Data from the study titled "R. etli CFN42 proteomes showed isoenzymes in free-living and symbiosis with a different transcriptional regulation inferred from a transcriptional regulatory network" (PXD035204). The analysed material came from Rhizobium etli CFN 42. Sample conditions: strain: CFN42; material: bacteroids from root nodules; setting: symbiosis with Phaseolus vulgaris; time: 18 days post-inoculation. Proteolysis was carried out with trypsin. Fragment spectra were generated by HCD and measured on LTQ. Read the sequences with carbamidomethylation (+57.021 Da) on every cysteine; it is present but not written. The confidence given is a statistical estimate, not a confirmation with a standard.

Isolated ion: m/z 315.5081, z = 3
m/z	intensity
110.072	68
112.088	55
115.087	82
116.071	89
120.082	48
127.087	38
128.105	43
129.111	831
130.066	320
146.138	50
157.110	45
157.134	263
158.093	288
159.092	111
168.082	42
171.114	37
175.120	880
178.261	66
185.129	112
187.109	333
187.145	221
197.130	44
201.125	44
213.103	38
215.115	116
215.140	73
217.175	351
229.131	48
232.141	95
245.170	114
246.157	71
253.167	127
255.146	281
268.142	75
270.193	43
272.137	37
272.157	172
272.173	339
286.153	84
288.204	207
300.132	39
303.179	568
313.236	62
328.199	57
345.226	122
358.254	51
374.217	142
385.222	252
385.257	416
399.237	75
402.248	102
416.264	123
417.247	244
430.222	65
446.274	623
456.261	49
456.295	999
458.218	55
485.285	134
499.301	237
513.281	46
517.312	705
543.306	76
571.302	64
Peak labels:
175.120	y1
246.157	y2
303.179	y3
374.217	y4
270.193	b2
385.222	b3
571.302	b4
286.153	b4++
157.110	y1-H2O
158.093	y1-NH3
229.131	y2-NH3
272.137	y5-NH3++
253.167	b2-NH3
127.087	b2-NH3++
543.306	a4
458.218	int(RDW)
112.088	imm R-NH3
159.092	imm W
ID: IRDWAGAR, very high
Chemical formula: C41H65N15O11 | Calculated mass: 943.4988 Da | Backbone bonds with an ion: 6 of 7 | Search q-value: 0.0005 | Protein match: Phosphomannomutase protein (noeK, Q2K579) | Residues: 467-474 | Measured neutral mass: 943.502 Da | Stretches of unproven order: I1-R2